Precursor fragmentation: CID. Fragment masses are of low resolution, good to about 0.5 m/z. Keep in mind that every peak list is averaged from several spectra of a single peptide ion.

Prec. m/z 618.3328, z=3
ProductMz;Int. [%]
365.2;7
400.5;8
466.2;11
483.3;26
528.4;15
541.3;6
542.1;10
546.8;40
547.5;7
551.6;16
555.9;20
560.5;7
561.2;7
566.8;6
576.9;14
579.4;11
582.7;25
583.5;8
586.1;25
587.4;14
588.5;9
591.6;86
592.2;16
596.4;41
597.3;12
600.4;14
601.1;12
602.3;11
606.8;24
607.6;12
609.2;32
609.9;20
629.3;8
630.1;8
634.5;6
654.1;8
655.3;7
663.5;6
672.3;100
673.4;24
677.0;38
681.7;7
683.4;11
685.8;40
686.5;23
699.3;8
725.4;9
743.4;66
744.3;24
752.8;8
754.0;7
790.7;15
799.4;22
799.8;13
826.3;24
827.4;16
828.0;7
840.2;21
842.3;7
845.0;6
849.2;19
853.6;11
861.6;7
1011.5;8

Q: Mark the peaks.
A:
365.2 y3
528.4 y4
672.3 y6
743.4 y7
842.3 y8
586.1 y12++
629.3 y13++
685.8 y14++
799.4 y16++
849.2 y17++
483.3 b5
596.4 b6
683.4 b7
853.6 b9
555.9 b12++
591.6 b13++
663.5 b15++
677.0 y14-H2O++
579.4 b6-NH3
546.8 b12-H2O++
845.0 b18-H2O++
673.4 y6 13C
744.3 y7 13C

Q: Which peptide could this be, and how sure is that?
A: GVVNIISGLGTVAGSYM[Oxidation]AK (99%)

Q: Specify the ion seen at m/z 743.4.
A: The m/z 743.4 peak is y7, meaning the last 7 residues (AGSYMAK), charge 1+.

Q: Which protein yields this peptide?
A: Putative aldehyde dehydrogenase-like protein C922.07c (SPAC922.07c, Q9URW9), residues 212 to 230.

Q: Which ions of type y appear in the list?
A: y3, y4, y6, y7, y8, y12, y13, y14, y16 and y17.

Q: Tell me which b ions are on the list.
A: b5, b6, b7, b9, b12, b13 and b15.